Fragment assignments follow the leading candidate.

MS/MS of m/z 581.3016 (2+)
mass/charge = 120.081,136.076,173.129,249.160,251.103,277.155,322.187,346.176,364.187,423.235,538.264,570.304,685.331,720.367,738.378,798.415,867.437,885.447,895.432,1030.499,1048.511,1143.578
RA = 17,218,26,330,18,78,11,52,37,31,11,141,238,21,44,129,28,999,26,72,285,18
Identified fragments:
- 322.19: y2
- 423.24: y3
- 570.30: y4
- 685.33: y5
- 798.42: y6
- 885.45: y7
- 1048.51: y8
- 277.16: b2
- 364.19: b3
- 867.44: y7-H2O
- 1030.50: y8-H2O
- 346.18: b3-H2O
- 249.16: a2
- 251.10: internal-YS
- 120.08: immonium F
- 136.08: immonium Y
Candidate sequences:
  IYSIDFTRF - very high, 99%
Modified residues: none
Chemical formula: C56H80N12O15
Calculated monoisotopic mass: 1160.5866 Da
Matched intensity: 95%
Bonds covered: 7 of 8
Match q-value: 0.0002
From protein: Protein unc-119 homolog B (UNC119B, A6NIH7)
Position in protein: 91-99
Residues whose order the peaks leave open: R8-F9

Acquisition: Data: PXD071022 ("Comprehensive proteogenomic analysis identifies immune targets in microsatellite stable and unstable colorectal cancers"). The sample analysed here came from Homo sapiens. Protease digestion: not performed. Measured on Orbitrap Ascend.